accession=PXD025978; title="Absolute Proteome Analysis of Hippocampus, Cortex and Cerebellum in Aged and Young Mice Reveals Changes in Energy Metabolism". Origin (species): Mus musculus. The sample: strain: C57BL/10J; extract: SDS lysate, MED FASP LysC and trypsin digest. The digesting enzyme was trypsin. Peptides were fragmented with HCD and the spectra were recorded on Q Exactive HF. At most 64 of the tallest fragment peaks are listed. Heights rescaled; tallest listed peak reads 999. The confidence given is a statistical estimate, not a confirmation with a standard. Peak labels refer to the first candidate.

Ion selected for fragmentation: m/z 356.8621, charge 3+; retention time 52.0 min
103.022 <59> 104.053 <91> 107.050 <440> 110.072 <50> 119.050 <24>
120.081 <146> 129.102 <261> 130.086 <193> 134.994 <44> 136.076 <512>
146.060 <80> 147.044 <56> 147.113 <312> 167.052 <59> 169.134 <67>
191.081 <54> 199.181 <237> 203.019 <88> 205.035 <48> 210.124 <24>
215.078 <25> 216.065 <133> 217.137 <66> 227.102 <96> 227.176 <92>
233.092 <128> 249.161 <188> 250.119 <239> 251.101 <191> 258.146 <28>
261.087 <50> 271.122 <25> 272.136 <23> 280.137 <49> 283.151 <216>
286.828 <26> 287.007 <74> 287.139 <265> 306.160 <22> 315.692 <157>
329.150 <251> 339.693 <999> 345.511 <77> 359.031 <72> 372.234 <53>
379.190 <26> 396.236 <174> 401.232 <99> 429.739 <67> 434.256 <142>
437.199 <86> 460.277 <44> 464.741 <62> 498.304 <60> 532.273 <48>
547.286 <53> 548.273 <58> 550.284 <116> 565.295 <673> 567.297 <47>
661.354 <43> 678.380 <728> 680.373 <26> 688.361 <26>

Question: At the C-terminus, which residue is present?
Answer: Residue: lysine (K).

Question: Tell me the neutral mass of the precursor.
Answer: Take the m/z, subtract 1.00728, multiply what remains by 3, and you get 1067.564 Da.

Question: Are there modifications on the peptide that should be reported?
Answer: No, there is none to report.

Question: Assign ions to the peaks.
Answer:
- y1 +K, 147.113
- y3 +RM, 434.256
- y4 +M, 565.295
- y4 2+, 283.151
- y5 +L, 678.380
- y5 2+, 339.693
- y6 2+ +I, 396.236
- y1-H2O, 129.102
- y1-NH3, 130.086
- y4-H2O, 547.286
- y4-NH3, 548.273
- y5-NH3, 661.354
- b2-NH3, 261.087
- a2, 250.119
- int(IL-CO), 199.181
- int(IL), 227.176
- int(LMR), 401.232
- int(LMRM), 532.273
- imm. M, 104.053
- imm. Y, 136.076

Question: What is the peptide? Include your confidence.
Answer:
1. NYILMRMK: secure, 99%